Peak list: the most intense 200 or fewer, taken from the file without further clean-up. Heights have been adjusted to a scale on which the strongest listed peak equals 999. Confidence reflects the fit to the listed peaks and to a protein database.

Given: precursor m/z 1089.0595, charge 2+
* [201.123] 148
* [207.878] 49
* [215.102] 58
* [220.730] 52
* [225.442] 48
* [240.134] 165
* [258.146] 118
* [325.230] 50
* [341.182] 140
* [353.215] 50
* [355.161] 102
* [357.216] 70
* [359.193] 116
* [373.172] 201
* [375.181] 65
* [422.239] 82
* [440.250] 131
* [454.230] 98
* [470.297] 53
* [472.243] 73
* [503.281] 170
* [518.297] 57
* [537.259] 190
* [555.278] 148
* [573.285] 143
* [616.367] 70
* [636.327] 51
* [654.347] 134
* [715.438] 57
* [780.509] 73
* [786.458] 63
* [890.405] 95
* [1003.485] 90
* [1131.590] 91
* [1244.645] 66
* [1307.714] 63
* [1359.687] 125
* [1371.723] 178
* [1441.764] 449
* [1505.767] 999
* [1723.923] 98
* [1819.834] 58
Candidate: SIGTVDVPQEAFM[Oxidation]AVLKLDQ 99%
Mods: oxidation on M13 | Molecular formula: C96H157N23O32S | Theoretical neutral mass: 2176.1086 Da | Mass error: -1.9 ppm | Explained intensity: 69% | Backbone bonds with an ion: 10 of 19 | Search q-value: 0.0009
Identified fragments: y_3 +LDQ (375.181), y_4 +K (503.281), y_5 +L (616.367), y_6 +V (715.438), y_7 +A (786.458), y_13 (1505.767), b_2 +SI (201.123), b_3 +G (258.146), b_4 +T (359.193), b_6 +VD (573.285), y_13-CH4SO (1441.764), b_3-H2O (240.134), b_4-H2O (341.182), b_5-H2O (440.250), b_6-H2O (555.278), b_7-H2O (654.347), int. VD (215.102), int. PQE (355.161), int. KLD (357.216), int. GTVD (373.172), int. VPQE (454.230), int. LKLD (470.297)

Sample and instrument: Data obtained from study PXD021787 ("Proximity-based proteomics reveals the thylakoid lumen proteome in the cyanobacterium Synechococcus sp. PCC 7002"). Species listed for the study: Synechococcus sp. and Picosynechococcus sp. PCC 7002. APEX2 proximity labelling was used to map the thylakoid lumen proteome of the cyanobacterium Synechococcus sp. PCC 7002. Biotinylated proteins from cells expressing lumen-targeted PsbU-APEX2 were compared with those from cells expressing cytoplasmic GFP-APEX2 (two independent samples each) by label-free proteomics. Sample conditions: strain: PCC 7002; material: cells; medium: A+ medium, 37 °C, continuous light; treatment: biotin-phenol 2.5 mM 30 min then H2O2 10 mM 1 min (APEX2 labelling); extract: streptavidin enrichment of biotinylated proteins, on-bead trypsin digest. The protease here was trypsin. Mass spectrometer: Q Exactive HF-X. Fragment peaks have been charge-reduced to 1+ wherever their charge could be determined.